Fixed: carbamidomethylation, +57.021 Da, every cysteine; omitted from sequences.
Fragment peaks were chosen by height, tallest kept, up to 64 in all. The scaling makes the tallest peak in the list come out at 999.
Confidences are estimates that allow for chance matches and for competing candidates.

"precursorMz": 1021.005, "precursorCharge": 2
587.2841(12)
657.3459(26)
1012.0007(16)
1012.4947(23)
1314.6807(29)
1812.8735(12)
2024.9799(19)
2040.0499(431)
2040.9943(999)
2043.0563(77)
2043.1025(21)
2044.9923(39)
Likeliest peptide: EVITSHDSSTNGLINYYK, toss-up, 60%; none of these, toss-up, 40%
Assigned peaks: [(587.2841, "y4"), (1812.8735, "y16"), (1012.0007, "precursor-18^2"), (1012.4947, "precursor-17^2"), (2040.9943, "precursor")]

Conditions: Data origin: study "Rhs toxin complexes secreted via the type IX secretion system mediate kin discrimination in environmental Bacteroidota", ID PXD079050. The sample was taken from Chryseobacterium nematophagum. Cleavage enzyme: trypsin. Spectrometer: timsTOF HT.